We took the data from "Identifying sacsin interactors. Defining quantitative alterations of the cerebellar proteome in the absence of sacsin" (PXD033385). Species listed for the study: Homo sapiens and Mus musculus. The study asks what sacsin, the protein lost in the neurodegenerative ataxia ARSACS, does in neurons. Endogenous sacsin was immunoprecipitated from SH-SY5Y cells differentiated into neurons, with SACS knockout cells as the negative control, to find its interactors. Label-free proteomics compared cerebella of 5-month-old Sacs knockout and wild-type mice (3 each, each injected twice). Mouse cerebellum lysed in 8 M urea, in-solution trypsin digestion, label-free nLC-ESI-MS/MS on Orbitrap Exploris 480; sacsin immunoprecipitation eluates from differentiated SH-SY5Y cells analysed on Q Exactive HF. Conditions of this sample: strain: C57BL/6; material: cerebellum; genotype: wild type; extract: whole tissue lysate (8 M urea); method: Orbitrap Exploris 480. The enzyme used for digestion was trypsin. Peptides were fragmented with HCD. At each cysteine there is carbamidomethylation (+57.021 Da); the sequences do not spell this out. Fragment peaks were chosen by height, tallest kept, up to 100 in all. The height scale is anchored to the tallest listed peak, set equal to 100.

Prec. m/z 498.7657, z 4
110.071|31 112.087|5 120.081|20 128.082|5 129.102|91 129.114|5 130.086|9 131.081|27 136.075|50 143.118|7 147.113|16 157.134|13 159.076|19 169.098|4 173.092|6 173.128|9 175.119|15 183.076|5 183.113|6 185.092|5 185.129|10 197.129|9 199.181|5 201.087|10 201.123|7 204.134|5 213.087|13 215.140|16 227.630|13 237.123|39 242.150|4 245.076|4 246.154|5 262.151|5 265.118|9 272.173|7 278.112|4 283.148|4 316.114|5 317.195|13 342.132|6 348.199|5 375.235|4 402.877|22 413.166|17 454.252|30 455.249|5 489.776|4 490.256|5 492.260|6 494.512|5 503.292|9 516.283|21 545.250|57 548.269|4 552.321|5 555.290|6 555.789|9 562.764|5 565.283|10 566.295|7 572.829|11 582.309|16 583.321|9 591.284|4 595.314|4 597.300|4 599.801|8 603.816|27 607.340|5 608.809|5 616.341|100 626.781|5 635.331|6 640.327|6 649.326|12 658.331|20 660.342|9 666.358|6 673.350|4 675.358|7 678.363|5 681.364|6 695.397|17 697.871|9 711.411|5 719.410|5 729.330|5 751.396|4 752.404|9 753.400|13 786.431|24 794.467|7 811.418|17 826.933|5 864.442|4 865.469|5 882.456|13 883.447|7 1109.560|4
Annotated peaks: y1 +R (175.12) | y2 +A (246.15) | y3 +A (317.20) | y4 +H (454.25) | y4++ (227.63) | y5 +Q (582.31) | y6 +L (695.40) | y6++ (348.20) | y7 +V (794.47) | y10 +DEA (1109.56) | y10++ (555.29) | y11++ +P (603.82) | y11+++ (402.88) | b4 (545.25) | b5 +I (658.33) | b6 +K (786.43) | b10++ (599.80) | b11++ +V (649.33) | y5-NH3 (565.28) | y5-NH3++ (283.15) | y6-NH3 (678.36) | b5-H2O (640.33) | b7-H2O (865.47) | b10-NH3++ (591.28) | precursor-NH3++++ (494.51) | internal DEA (316.11) | internal PDE (342.13) | internal PDEA (413.17) | immonium H (110.07) | immonium R-NH3 (112.09) | immonium R (129.11)
Assignment: CRLDIKPDEAVLQHAAR
Assignment confidence: 0.99
Modified residues: only the fixed ones | Elemental formula: C84H142N28O26S | Precursor mass error: -1.7 ppm | Explained intensity: 34% | Bonds covered: 11 of 16 | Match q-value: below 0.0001 | Protein: Apical junction component 1 homolog (Ajm1, A2AJA9) | Position in protein: 186-202 | Protein's organism: Mus musculus | Measured neutral mass: 1991.034 Da